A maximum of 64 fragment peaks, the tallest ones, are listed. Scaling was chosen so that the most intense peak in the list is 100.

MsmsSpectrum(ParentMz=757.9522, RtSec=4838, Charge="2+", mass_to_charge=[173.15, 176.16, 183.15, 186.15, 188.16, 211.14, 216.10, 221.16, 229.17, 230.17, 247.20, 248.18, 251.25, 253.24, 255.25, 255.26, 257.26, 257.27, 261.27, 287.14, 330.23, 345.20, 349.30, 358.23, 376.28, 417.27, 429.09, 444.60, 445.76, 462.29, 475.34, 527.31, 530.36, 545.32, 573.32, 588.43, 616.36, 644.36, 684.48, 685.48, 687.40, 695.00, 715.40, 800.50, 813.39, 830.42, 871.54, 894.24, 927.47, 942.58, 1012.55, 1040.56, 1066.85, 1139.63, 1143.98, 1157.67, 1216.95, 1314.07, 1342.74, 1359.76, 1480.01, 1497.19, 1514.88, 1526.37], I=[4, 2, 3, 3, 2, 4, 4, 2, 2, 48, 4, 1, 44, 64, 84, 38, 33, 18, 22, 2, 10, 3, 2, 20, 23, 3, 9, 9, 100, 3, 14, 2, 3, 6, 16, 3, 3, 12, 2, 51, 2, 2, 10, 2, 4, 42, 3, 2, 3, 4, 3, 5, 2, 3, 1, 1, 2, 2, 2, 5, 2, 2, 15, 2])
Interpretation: (+229.16)-QSQAADPLVK(+229.16) - 0.99
Matched intensity: 38%; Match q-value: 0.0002; Observed mass: 1513.890 Da; Order not shown by the fragments: S2-Q3
Fragment assignments:
230.17: cleaved tag
287.14: internal SQA
330.23: a1
358.23: b1
376.28: y1
417.27: a2
475.34: y2
527.31: y8-NH3++
545.32: a3
573.32: b3
588.43: y3
616.36: a4
644.36: b4
685.48: y4
687.40: a5
715.40: b5
800.50: y5
813.39: b6-NH3
830.42: b6
871.54: y6
927.47: b7
942.58: y7
1040.56: b8
1139.63: b9
1157.67: y9
1514.88: precursor

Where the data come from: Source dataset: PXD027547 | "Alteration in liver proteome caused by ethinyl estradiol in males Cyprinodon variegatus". Species: Cyprinodon variegatus. Experimental condition: run type: fraction series; material: liver; sex: male; TMT mix: 5 ethinyl estradiol 100 ng/L pools and 5 solvent control (DMSO) pools; time: 7 days exposure. Protease: trypsin. The data come from LTQ Orbitrap Elite.